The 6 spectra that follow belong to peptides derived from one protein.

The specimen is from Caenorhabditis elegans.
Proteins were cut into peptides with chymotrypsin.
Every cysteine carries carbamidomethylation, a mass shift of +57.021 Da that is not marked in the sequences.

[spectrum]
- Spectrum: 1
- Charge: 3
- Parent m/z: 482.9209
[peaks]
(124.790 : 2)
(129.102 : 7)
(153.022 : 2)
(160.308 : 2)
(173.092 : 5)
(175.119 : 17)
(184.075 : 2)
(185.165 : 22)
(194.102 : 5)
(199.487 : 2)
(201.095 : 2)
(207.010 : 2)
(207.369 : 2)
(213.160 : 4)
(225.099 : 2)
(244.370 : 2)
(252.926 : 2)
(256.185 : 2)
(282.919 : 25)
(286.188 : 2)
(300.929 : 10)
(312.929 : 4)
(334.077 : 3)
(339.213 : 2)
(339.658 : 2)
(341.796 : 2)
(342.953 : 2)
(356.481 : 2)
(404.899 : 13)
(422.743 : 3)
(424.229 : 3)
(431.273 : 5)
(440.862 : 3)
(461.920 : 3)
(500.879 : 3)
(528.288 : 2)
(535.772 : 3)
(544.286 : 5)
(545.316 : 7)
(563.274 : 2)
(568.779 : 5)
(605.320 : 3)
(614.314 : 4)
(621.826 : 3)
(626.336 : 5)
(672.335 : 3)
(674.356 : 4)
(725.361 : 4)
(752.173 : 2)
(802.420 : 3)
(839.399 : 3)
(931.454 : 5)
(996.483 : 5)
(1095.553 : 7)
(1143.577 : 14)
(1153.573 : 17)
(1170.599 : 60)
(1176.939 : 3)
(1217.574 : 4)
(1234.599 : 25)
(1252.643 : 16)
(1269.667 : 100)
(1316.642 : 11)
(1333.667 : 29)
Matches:
* IVM[+15.9949]REQENQKR (99%)
Fragment matches:
- y1, 175.119
- y3, 431.273
- y4, 545.316
- y5, 674.356
- y6, 802.420
- y7, 931.454
- y8²⁺, 544.286
- y9, 1234.599
- y10, 1333.667
- b2, 213.160
- y2-NH3, 286.188
- y4-NH3, 528.288
- y8-NH3²⁺, 535.772
- y9-CH4SO, 1170.599
- y9-NH3, 1217.574
- y10-CH4SO, 1269.667
- y10-NH3, 1316.642
- a2, 185.165

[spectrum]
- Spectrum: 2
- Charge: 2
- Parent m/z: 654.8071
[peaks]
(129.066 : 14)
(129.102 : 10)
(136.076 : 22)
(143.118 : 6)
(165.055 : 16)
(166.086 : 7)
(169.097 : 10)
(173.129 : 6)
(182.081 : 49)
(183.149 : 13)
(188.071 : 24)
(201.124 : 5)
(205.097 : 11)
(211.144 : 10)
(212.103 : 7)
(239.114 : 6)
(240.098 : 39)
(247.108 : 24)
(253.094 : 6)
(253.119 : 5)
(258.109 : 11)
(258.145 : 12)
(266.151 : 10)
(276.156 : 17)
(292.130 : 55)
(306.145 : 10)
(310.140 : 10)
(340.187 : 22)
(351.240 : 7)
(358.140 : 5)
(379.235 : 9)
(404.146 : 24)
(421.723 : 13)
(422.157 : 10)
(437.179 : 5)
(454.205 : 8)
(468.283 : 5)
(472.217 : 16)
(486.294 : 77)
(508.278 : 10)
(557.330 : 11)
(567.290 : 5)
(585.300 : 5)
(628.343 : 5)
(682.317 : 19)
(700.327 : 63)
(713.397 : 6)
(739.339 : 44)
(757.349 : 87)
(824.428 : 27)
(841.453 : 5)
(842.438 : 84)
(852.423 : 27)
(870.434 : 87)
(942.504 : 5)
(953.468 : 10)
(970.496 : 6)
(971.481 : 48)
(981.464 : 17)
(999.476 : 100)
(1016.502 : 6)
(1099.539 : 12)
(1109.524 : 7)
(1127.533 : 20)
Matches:
* EADRIDGIEQY (99%)
Fragment matches:
- y1, 182.081
- y2, 310.140
- b4, 472.217
- b5, 585.300
- b6, 700.327
- b7, 757.349
- b8, 870.434
- b9, 999.476
- b10, 1127.533
- y2-H2O, 292.130
- y3-NH3, 422.157
- b4-H2O, 454.205
- b5-H2O, 567.290
- b6-H2O, 682.317
- b7-H2O, 739.339
- b8-H2O, 852.423
- b9-H2O, 981.464
- b10-H2O, 1109.524
- a8, 842.438
- a9, 971.481
- a10, 1099.539
- EQ-H2O internal, 240.098
- EQ internal, 258.109
- imm. Y, 136.076

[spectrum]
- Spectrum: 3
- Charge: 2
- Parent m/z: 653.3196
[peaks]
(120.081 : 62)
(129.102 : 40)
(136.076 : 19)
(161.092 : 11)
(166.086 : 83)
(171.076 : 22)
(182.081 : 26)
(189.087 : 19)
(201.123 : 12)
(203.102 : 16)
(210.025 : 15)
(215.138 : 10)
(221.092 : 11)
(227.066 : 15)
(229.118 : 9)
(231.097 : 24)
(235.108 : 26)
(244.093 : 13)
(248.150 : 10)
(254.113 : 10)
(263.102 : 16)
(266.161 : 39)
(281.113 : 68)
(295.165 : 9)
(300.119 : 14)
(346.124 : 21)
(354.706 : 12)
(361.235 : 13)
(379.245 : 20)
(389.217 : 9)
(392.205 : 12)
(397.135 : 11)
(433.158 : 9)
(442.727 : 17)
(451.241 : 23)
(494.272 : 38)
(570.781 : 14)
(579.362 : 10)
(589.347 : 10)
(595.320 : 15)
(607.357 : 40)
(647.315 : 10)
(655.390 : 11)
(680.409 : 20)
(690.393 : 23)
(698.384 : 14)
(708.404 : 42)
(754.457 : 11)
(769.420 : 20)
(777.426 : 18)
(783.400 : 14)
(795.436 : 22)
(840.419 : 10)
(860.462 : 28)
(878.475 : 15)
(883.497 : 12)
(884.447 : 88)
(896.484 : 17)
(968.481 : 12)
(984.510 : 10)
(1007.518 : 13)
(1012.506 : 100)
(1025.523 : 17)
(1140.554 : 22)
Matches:
* HKLDITSTEDF (99%)
Fragment matches:
- y1, 166.086
- y2, 281.113
- b2, 266.161
- b3, 379.245
- b4, 494.272
- b5, 607.357
- b6, 708.404
- b6²⁺, 354.706
- b7, 795.436
- b8, 896.484
- b9, 1025.523
- b10, 1140.554
- b10²⁺, 570.781
- y2-H2O, 263.102
- b2-H2O, 248.150
- b3-H2O, 361.235
- b5-H2O, 589.347
- b6-H2O, 690.393
- b7-H2O, 777.426
- b7-H2O²⁺, 389.217
- b8-H2O, 878.475
- b9-H2O, 1007.518
- a5, 579.362
- a6, 680.409
- TS-CO internal, 161.092
- TS-H2O internal, 171.076
- TS internal, 189.087
- LD-CO internal, 201.123
- TE-CO internal, 203.102
- IT internal, 215.138
- LD internal, 229.118
- TE internal, 231.097
- TED internal, 346.124
- STED internal, 433.158
- imm. F, 120.081

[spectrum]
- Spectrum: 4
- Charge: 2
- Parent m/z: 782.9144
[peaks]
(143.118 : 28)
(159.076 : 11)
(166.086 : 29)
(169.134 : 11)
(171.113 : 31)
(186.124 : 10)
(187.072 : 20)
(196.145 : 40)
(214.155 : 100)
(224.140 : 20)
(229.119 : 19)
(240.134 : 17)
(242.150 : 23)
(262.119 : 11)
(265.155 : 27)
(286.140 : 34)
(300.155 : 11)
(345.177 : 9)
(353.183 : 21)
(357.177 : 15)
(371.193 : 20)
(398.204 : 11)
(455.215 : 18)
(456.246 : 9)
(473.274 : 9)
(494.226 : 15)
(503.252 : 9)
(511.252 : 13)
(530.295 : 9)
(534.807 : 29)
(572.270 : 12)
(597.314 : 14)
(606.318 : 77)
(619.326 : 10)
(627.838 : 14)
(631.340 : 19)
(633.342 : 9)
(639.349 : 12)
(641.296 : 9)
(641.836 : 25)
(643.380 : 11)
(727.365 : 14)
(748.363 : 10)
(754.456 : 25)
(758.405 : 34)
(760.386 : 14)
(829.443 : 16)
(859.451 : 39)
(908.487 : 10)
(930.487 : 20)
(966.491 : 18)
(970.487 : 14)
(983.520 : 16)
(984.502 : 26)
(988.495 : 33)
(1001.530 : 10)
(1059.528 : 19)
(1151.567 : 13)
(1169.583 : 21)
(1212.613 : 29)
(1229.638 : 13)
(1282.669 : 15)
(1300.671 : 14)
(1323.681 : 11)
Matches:
* QIETGKSSLGIDAVF (99%)
Fragment matches:
- y1, 166.086
- y2, 265.155
- y13, 1323.681
- b2, 242.150
- b3, 371.193
- b10, 1001.530
- b12, 1229.638
- b13, 1300.671
- b2-H2O, 224.140
- b3-H2O, 353.183
- b4-NH3, 455.215
- b5-H2O, 511.252
- b6-H2O, 639.349
- b7-NH3, 727.365
- b10-H2O, 983.520
- b10-NH3, 984.502
- b12-NH3, 1212.613
- b12-H2O²⁺, 606.318
- b13-H2O, 1282.669
- b13-H2O²⁺, 641.836
- a2, 214.155
- LG-CO internal, 143.118
- TG internal, 159.076
- LG internal, 171.113
- GK internal, 186.124
- DA internal, 187.072
- ID internal, 229.119
- GID internal, 286.140
- IDA internal, 300.155
- SSLG internal, 345.177
- GIDA internal, 357.177

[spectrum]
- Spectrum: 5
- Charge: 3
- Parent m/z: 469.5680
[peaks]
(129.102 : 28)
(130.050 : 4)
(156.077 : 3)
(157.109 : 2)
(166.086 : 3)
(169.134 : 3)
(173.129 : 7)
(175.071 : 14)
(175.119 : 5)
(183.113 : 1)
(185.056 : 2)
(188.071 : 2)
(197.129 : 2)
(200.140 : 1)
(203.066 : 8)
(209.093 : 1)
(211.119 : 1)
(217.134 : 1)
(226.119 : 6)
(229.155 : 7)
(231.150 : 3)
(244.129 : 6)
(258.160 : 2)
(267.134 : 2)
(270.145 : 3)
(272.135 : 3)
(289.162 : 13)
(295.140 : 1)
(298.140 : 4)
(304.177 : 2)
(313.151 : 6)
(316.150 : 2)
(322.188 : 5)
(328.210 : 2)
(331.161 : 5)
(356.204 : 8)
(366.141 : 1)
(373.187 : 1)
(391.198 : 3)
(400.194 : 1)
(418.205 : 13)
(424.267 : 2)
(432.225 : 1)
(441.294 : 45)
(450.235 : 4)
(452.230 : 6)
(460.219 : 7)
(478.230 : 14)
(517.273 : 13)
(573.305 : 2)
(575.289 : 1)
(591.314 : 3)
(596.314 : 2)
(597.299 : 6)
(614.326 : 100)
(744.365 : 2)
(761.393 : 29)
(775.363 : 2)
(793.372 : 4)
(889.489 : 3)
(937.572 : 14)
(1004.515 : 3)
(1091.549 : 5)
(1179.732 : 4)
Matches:
* DSISDKFPVENR (99%)
Fragment matches:
- y1, 175.119
- y2, 289.162
- y3, 418.205
- y4, 517.273
- y5, 614.326
- y6, 761.393
- y7, 889.489
- y8, 1004.515
- y9, 1091.549
- b2, 203.066
- b3, 316.150
- b7, 793.372
- y1-H2O, 157.109
- y2-NH3, 272.135
- y3-H2O, 400.194
- y5-H2O, 596.314
- y5-NH3, 597.299
- y6-NH3, 744.365
- b2-H2O, 185.056
- b3-H2O, 298.140
- b7-H2O, 775.363
- a2, 175.071
- PV-CO internal, 169.134
- PV internal, 197.129
- DK internal, 244.129
- SDK-H2O internal, 313.151
- SDK internal, 331.161
- DKF internal, 391.198
- SDKF internal, 478.230

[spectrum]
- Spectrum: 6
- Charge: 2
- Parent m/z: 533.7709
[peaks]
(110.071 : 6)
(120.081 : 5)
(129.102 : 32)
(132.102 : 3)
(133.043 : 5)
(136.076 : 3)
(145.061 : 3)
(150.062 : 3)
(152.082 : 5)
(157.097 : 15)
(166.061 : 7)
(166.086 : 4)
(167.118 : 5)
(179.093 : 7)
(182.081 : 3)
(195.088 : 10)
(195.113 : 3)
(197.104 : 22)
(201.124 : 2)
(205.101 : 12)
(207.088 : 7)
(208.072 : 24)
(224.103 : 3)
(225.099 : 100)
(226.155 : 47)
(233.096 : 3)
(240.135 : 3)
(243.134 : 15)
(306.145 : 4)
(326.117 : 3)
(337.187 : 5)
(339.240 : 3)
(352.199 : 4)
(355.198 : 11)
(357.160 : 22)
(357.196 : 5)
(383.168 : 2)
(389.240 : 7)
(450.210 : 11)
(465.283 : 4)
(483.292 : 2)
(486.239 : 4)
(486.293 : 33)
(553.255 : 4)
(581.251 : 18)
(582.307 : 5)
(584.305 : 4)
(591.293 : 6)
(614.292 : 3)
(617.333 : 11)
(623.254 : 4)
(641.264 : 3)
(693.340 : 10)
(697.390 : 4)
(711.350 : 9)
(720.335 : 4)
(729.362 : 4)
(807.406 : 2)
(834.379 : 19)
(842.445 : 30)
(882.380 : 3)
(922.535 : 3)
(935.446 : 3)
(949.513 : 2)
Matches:
* SHPQMPKEL (99%)
Fragment matches:
- y1, 132.102
- y3, 389.240
- y4, 486.293
- y5, 617.333
- y7, 842.445
- b2, 225.099
- b4, 450.210
- b5, 581.251
- b8, 935.446
- y2-H2O, 243.134
- b2-H2O, 207.088
- a2, 197.104
- a5, 553.255
- PK internal, 226.155
- PKE-H2O internal, 337.187
- PKE internal, 355.198
- PQM internal, 357.160
- MPK internal, 357.196
- MPKE internal, 486.239
- PQMPK internal, 582.307
- PQMPKE internal, 711.350
- imm. H, 110.071

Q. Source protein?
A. T-complex protein 1 subunit epsilon (cct-5, P47209).

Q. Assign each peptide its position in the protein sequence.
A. IVMREQENQKR (18-28), DSISDKFPVENR (150-161), SHPQMPKEL (234-242), HKLDITSTEDF (263-273), EADRIDGIEQY (435-445), QIETGKSSLGIDAVF (480-494).

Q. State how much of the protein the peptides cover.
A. 13% of the sequence (69 out of 542 residues).